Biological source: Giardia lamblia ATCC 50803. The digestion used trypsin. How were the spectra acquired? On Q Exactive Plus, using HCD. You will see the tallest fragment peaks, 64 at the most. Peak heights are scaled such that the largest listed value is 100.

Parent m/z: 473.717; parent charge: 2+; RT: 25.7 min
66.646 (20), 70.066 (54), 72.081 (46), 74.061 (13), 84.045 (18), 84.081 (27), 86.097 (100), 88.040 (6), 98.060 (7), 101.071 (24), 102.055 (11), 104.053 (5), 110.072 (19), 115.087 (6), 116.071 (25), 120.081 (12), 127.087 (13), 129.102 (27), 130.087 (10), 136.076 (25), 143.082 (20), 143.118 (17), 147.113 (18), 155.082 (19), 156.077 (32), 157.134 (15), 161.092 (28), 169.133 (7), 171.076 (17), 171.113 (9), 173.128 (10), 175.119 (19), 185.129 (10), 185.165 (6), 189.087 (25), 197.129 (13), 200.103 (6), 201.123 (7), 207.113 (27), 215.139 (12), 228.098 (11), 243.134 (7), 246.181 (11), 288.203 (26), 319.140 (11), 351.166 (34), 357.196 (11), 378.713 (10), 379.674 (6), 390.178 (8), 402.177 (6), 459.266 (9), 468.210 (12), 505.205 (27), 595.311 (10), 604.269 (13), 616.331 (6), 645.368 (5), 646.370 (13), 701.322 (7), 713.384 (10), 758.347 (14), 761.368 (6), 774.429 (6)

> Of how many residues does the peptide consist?
Residues: 9.

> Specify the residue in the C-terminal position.
Residue: histidine (H).

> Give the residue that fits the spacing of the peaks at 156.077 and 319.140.
That is a gap of 163.063, so it matches tyrosine (Y) (residue mass 163.063).

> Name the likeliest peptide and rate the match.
{"STGPVDAYH": "secure, 99%"}

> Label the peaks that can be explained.
immonium P 70.066, immonium V 72.081, immonium T 74.061, immonium D 88.040, immonium H 110.072, immonium Y 136.076, y1 156.077, a2 161.092, b2-H2O 171.076, b2 189.087, b3-H2O 228.098, y2 319.140, y6 2+ 351.166, y7 2+ 379.674, y3 390.178, y4 505.205, y5 604.269, y6 701.322, y7 758.347